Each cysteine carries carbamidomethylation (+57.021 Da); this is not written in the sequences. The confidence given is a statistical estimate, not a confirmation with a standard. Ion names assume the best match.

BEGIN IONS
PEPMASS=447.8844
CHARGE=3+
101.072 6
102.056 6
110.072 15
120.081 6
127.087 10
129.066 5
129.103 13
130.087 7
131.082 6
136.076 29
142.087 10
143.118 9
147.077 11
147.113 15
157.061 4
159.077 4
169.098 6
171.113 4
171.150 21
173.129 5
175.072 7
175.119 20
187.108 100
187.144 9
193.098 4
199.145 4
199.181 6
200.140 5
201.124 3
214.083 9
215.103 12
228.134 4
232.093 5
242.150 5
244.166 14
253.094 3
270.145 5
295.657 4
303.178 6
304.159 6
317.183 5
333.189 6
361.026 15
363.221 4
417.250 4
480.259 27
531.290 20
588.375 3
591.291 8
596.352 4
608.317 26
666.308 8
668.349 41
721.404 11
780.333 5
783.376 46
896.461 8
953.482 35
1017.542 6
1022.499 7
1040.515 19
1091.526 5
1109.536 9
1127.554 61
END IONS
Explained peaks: imm E at 102.056, imm H at 110.072, GI-CO internal at 143.118, SS-CO internal at 147.077, SS-H2O internal at 157.061, GI internal at 171.113, SS internal at 175.072, y1 at 175.119, a2 at 187.108, NI-CO internal at 200.140, SSG-H2O internal at 214.083, b2 at 215.103, NI internal at 228.134, SSG internal at 232.093, DH internal at 253.094, y2 at 304.159, y3 at 417.250, y4 at 531.290, y5 at 668.349, y6 at 783.376, y7 at 896.461, y8 at 953.482, y9-H2O at 1022.499, y9 at 1040.515, y10-H2O at 1109.536, y10 at 1127.554
Best hit: DVSSGIDHNIER
Estimated probability: 99%
Modified residues: none | Formula: C54H88N18O22 | Monoisotopic mass: 1340.6321 Da | Precursor error: -0.5 ppm | Bond coverage: 10 of 11 | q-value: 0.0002 | Protein: COP-coated vesicle membrane protein erv25, putative (Tb10.70.0120, Q38AU2) | Residues: 195-206 | Organism: Trypanosoma brucei

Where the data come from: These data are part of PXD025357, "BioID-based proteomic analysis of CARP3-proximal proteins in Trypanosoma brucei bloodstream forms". Organism: Trypanosoma brucei. Sample conditions: material: cells; time: bloodstream form. The protease used was trypsin. Spectra from Q Exactive. Fragments with a clear isotope pattern were recalculated as singly charged ions.